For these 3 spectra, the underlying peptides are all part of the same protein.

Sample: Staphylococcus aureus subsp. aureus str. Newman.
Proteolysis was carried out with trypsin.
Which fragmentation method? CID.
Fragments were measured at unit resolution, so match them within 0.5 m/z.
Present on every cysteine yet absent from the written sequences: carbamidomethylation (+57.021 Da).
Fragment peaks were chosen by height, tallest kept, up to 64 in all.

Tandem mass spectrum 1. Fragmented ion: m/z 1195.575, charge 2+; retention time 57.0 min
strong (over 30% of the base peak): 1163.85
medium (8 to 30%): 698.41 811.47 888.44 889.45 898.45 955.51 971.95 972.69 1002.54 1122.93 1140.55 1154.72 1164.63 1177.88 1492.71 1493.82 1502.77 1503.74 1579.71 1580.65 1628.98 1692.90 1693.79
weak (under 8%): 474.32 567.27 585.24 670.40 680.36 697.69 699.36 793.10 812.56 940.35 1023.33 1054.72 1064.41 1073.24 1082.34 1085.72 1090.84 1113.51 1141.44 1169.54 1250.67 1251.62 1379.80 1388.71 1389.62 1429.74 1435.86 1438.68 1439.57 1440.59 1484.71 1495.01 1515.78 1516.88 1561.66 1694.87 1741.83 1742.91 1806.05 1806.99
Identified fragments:
ion	m/z
y(4)	474.32
y(8)	888.44
y(9)	1002.54
y(11)	1250.67
y(14)	1492.71
y(15)	1579.71
y(16)	1692.90
y(17)	1806.05
y(18)^2+	971.95
b(6)	585.24
b(7)	698.41
b(8)	811.47
b(9)	898.45
b(10)	955.51
b(12)	1140.55
b(14)	1388.71
b(15)	1502.77
y(15)-H2O	1561.66
b(6)-H2O	567.27
b(7)-H2O	680.36
b(15)-H2O	1484.71
a(7)	670.40
b(7) 13C	699.36
b(8) 13C	812.56
y(8) 13C	889.45
b(12) 13C	1141.44
y(11) 13C	1251.62
b(14) 13C	1389.62
y(14) 13C	1493.82
b(15) 13C	1503.74
y(15) 13C	1580.65
y(16) 13C	1693.79
y(17) 13C	1806.99
Likeliest peptide: SMGATHIISGGQTM[Oxidation]NPSTEDIVK
Certainty: secure
Also possible: none

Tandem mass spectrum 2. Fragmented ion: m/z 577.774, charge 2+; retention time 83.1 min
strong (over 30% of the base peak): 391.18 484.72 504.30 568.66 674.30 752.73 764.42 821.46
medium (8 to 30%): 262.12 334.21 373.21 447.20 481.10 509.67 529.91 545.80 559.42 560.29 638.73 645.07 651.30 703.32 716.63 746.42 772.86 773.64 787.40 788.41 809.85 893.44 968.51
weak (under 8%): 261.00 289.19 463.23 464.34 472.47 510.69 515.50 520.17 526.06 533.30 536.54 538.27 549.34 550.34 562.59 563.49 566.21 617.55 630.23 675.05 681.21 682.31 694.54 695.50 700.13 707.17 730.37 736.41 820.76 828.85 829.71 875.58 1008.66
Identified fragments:
ion	m/z
y(2)	262.12
y(3)	391.18
y(4)	504.30
y(6)	674.30
y(7)	821.46
y(8)	968.51
y(8)^2+	484.72
b(3)	334.21
b(4)	481.10
b(5)	538.27
b(6)	651.30
b(7)	764.42
b(8)	893.44
y(3)-H2O	373.21
b(4)-H2O	463.23
b(5)-H2O	520.17
b(7)-H2O	746.42
a(7)	736.41
precursor-H2O^2+	568.66
Likeliest peptide: DAFM[Oxidation]GLIEDK
Certainty: secure
Also possible: none

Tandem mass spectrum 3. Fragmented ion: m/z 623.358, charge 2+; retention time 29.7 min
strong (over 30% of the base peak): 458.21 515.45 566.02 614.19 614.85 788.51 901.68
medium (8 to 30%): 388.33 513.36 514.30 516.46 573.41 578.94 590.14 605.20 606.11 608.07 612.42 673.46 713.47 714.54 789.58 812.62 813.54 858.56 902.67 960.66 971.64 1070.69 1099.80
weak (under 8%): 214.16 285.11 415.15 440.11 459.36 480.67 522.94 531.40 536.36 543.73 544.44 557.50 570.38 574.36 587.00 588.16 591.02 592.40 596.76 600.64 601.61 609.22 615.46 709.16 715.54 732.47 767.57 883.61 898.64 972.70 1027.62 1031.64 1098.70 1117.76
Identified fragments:
ion	m/z
y(3)	388.33
y(6)	673.46
y(7)	788.51
y(8)	901.68
y(9)^2+	515.45
y(10)^2+	566.02
b(4)	458.21
b(5)	573.41
b(8)	858.56
b(9)	971.64
b(10)	1099.80
y(8)-H2O	883.61
b(6)-H2O	612.42
precursor-H2O^2+	614.19
b(4) 13C	459.36
b(5) 13C	574.36
y(7) 13C	789.58
y(8) 13C	902.67
b(9) 13C	972.70
Likeliest peptide: DTKIDGVEIKK
Certainty: secure
Also possible: none

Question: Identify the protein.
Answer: Uncharacterized protein SAV1226 (SAV1226, Q99UP2).

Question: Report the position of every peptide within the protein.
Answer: SMGATHIISGGQTMNPSTEDIVK (350-372), DTKIDGVEIKK (455-465), DAFMGLIEDK (466-475).

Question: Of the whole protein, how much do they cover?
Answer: 44 of 548 residues covered (8%).